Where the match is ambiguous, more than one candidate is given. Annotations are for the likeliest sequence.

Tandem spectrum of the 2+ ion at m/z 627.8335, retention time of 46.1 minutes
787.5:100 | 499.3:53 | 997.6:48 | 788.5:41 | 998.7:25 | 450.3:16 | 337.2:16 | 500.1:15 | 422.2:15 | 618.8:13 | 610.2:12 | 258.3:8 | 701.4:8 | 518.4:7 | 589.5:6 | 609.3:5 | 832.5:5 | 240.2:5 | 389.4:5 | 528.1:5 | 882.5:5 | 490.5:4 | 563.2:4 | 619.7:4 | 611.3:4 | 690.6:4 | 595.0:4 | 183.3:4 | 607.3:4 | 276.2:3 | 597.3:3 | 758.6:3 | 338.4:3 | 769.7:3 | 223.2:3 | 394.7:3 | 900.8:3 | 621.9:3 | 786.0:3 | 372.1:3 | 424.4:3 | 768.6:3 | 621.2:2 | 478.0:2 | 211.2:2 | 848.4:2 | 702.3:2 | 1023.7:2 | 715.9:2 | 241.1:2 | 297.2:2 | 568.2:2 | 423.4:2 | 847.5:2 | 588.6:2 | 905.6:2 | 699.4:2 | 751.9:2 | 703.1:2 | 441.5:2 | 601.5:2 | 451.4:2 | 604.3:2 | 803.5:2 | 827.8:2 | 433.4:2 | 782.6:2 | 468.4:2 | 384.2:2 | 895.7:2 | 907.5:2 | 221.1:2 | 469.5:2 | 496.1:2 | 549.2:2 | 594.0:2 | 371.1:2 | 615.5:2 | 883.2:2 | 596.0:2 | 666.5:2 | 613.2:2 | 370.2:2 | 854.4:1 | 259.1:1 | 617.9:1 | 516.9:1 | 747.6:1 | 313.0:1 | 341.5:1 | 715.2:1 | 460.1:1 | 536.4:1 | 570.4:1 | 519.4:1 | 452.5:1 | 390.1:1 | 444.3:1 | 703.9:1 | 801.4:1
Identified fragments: 389.4 = y3+ +ITR | 518.4 = y4+ +E | 589.5 = y5+ +A | 690.6 = y6+ +T | 787.5 = y7+ +P | 997.6 = y9+ +PL | 499.3 = y9++ | 258.3 = b2+ +EQ | 240.2 = b2-H2O+ | 337.2 = b3-H2O+ | 450.3 = b4-H2O+ | 618.8 = precursor-H2O++ | 451.4 = b4-H2O+ iso1 | 519.4 = y4+ iso1 | 788.5 = y7+ iso1 | 998.7 = y9+ iso1
Suggested sequence: EQPLPTAEITR (0.99)
Modified residues: none; Theoretical neutral mass: 1253.6616 Da; Precursor mass error: -7.3 ppm; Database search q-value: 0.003; Protein's organism: Homo sapiens; Observed mass: 1253.652 Da

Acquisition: The biological material was derived from Homo sapiens. Peptides were produced with trypsin as the protease. Acquisition: CID on LTQ Orbitrap Velos. Low-resolution MS/MS; allow 0.5 m/z on fragment masses.